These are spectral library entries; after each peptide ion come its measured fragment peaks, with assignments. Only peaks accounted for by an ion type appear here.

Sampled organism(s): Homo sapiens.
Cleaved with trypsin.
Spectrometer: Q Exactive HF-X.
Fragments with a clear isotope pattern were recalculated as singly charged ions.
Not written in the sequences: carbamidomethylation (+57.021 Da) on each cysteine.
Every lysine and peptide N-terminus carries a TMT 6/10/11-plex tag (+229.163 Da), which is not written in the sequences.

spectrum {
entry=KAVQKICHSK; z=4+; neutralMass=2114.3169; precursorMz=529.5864
m/z | 相対強度 | 帰属
---: | ---: | ---:
110.07 | 252 | immonium H
230.17 | 467 | tag ion
376.28 | 98 | y1
463.31 | 162 | y2
559.44 | 66 | a1
587.43 | 65 | b1
600.37 | 105 | y3
630.47 | 64 | a2
658.47 | 70 | b2
729.54 | 66 | a3
757.54 | 52 | b3
760.40 | 102 | y4
873.48 | 36 | y5
885.59 | 44 | b4
1214.86 | 43 | a5
1242.85 | 102 | b5
1327.94 | 47 | a6
1355.94 | 53 | b6
2115.33 | 999 | p
}
Estimated probability: 99%

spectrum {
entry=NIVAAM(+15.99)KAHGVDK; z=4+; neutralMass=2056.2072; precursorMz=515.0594
m/z | 相対強度 | 帰属
---: | ---: | ---:
110.07 | 640 | immonium H
230.17 | 999 | tag ion
344.21 | 193 | b1
376.28 | 398 | y1
429.30 | 144 | a2
457.30 | 446 | b2
491.30 | 266 | y2
556.37 | 260 | b3
590.37 | 84 | y3
627.40 | 242 | b4
647.40 | 283 | y4
698.44 | 108 | b5
784.45 | 175 | y5
1138.74 | 322 | b7-CH4SO
1202.74 | 76 | b7
1273.78 | 85 | b8
1295.79 | 210 | y8-CH4SO
}
Estimated probability: 99%